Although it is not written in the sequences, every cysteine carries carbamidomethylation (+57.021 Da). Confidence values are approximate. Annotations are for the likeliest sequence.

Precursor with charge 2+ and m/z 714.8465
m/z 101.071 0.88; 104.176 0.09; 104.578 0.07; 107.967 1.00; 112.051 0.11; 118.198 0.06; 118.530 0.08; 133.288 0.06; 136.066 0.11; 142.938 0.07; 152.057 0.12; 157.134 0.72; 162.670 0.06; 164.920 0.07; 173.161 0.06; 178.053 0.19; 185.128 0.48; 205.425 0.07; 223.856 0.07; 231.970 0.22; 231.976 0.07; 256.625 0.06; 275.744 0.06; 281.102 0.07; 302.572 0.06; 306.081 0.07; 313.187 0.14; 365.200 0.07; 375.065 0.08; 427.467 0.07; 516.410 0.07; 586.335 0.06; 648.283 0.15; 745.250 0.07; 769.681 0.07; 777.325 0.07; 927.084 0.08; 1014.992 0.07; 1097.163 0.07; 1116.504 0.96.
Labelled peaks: {"101.071": "imm. Q", "157.134": "a2", "185.128": "b2", "313.187": "b3", "648.283": "y6", "777.325": "y7", "1116.504": "y10"}
Sequence: ALQPLEEGEGEEK
Probability correct: 0.90
Theoretical neutral mass: 1427.6780 Da | Backbone bonds with an ion: 4 of 12 | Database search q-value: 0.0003 | Protein match: Major vault protein (Mvp, Q9EQK5) | Position in protein: 336-348 | Species: Mus musculus | Measured neutral mass: 1427.678 Da

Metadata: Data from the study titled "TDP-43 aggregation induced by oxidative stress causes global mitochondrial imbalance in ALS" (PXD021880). Sample organism: Mus musculus. Peptides were produced with trypsin as the protease. The instrument used was Q Exactive HF. Where isotope peaks gave a fragment's charge, it was converted to its singly charged m/z.